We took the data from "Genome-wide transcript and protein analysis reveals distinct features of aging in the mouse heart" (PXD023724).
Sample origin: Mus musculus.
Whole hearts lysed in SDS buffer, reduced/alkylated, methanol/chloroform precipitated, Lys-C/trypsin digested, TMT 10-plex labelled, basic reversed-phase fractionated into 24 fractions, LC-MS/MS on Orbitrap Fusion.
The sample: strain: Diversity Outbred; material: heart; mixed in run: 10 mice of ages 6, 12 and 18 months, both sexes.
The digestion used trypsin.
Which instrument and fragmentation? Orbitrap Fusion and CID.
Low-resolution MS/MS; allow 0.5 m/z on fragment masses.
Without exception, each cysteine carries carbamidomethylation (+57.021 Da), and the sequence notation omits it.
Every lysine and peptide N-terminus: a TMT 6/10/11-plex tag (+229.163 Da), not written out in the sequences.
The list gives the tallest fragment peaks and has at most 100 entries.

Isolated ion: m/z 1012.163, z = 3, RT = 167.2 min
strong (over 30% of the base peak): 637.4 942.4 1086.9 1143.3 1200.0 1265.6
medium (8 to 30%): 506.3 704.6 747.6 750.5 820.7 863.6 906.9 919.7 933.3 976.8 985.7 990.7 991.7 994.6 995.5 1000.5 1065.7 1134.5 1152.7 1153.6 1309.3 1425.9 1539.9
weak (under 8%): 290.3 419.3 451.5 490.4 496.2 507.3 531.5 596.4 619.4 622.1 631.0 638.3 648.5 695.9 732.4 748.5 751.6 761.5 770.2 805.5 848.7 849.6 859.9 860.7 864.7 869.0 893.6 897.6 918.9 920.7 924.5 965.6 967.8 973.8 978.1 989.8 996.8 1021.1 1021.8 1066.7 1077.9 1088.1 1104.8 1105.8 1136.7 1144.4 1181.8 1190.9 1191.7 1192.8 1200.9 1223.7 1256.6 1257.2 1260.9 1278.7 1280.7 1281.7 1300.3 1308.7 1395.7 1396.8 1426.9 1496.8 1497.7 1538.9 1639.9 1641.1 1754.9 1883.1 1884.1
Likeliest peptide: PYGTVTAANSSFLTDGASAMLIMSEDR [very strong, 98%]
Formula: C127[13C]4H209N32[15N]O45S2 | Share of listed intensity explained: 83% | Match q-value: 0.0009 | Organism: Mus musculus | Observed mass: 3033.467 Da
Ions assigned: 290.3 [y2], 419.3 [y3], 506.3 [y4], 637.4 [y5], 750.5 [y6], 863.6 [y7], 994.6 [y8], 1065.7 [y9], 1152.7 [y10], 1223.7 [y11], 1280.7 [y12], 1395.7 [y13], 1496.8 [y14], 490.4 [b2], 648.5 [b4], 747.6 [b5], 848.7 [b6], 919.7 [b7], 990.7 [b8], 1104.8 [b9], 1278.7 [b11], 1425.9 [b12], 1538.9 [b13], 770.2 [b13++], 1639.9 [b14], 820.7 [b14++], 1754.9 [b15], 906.9 [b16++], 1883.1 [b17], 942.4 [b17++], 985.7 [b18++], 1086.9 [b20++], 1143.3 [b21++], 1200.0 [b22++], 1265.6 [b23++], 619.4 [y5-H2O], 897.6 [b16-H2O++], 933.3 [b17-H2O++], 976.8 [b18-H2O++], 1190.9 [b22-H2O++], 507.3 [y4 M+1], 638.3 [y5 M+1], 748.5 [b5 M+1], 751.6 [y6 M+1], 849.6 [b6 M+1], 864.7 [y7 M+1], 920.7 [b7 M+1], 991.7 [b8 M+1], 995.5 [y8 M+1], 1066.7 [y9 M+1], 1105.8 [b9 M+1], 1153.6 [y10 M+1], 1281.7 [y12 M+1], 1396.8 [y13 M+1], 1426.9 [b12 M+1], 1497.7 [y14 M+1], 1539.9 [b13 M+1], 1641.1 [b14 M+1], 1884.1 [b17 M+1]